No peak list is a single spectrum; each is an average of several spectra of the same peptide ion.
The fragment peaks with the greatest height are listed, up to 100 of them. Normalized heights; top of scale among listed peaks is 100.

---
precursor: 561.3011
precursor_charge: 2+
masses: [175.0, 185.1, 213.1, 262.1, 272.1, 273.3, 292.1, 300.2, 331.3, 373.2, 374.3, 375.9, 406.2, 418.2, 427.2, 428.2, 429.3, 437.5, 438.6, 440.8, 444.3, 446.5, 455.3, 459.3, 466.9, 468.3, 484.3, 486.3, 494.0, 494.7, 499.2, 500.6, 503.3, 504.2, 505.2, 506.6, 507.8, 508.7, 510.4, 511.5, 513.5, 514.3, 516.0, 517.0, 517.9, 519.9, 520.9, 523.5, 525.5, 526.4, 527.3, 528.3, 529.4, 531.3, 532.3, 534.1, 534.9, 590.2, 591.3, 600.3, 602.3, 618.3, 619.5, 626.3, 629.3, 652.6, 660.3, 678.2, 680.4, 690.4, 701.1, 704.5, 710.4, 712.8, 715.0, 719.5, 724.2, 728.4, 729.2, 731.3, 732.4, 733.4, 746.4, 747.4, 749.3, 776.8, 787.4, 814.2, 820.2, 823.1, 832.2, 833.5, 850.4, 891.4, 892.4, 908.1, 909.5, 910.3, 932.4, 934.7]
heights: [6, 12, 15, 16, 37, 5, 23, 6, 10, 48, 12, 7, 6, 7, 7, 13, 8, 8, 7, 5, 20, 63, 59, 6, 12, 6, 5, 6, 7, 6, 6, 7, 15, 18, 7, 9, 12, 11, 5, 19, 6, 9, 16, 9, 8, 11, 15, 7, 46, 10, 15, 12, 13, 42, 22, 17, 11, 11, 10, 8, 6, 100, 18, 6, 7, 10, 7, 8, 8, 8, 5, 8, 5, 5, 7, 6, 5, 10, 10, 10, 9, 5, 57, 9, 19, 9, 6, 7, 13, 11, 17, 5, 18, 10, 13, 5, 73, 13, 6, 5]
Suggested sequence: VLYQSSATPR
Match probability: 99%
Modifications: none | Molecular formula: C49H80N14O16
Peak annotations:
272.1: y2
373.2: y3
444.3: y4
531.3: y5
618.3: y6
746.4: y7
909.5: y8
455.3: y8++
213.1: b2
504.2: b4
749.3: b7
850.4: b8
427.2: y4-NH3
600.3: y6-H2O
891.4: y8-H2O
892.4: y8-NH3
486.3: b4-H2O
660.3: b6-H2O
731.3: b7-H2O
185.1: a2
374.3: y3 13C
505.2: b4 13C
747.4: y7 13C

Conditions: The origin of the sample is Schizosaccharomyces pombe. Fragment ions were generated by CID. Fragment masses are of low resolution, good to about 0.5 m/z.